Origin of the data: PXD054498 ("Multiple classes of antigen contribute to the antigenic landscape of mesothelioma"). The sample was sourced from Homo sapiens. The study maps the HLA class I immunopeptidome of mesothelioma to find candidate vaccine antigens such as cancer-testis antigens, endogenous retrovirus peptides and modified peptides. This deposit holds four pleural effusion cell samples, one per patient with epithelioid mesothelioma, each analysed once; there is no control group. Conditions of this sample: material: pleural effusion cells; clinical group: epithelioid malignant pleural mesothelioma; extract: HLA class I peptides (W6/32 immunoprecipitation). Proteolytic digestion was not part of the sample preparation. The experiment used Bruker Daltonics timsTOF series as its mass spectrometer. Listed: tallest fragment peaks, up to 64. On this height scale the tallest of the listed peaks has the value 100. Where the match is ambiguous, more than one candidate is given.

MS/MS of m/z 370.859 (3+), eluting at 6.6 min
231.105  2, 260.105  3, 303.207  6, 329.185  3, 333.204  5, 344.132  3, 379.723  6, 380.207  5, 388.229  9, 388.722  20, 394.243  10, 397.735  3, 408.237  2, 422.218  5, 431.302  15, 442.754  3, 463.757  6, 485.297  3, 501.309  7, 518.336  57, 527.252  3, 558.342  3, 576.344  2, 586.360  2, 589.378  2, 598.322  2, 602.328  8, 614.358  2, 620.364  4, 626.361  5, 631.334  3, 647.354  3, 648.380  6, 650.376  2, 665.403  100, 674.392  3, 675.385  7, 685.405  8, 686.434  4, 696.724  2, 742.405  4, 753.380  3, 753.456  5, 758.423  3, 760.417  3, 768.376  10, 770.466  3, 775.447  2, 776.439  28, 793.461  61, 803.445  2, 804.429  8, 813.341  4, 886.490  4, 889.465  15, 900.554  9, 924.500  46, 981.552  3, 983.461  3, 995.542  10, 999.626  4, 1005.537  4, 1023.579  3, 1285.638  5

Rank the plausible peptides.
{"DAMQFSKKR": 0.99}

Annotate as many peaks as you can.
665.403: y5; 793.461: y6; 518.336: y4; 924.500: y7; 776.439: y6-NH3; 388.722: y6-NH3^2; 431.302: y3; 995.542: y8; 388.229: y6-H2O^2; 501.309: y4-NH3; 648.380: y5-NH3; 303.207: y2; 333.204: y5^2; 260.105: int MQ; 775.447: y6-H2O

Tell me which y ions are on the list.
y2, y3, y4, y5, y6, y7 and y8.

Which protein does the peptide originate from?
Zinc finger protein 281 (ZNF281, Q9Y2X9), residues 533 to 541.

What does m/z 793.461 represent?
For m/z 793.461, the assignment is y6: the last 6 residues (QFSKKR), charge 1+.

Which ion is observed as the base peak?
m/z 665.403 represents y5, namely the last 5 residues (FSKKR), charge 1+.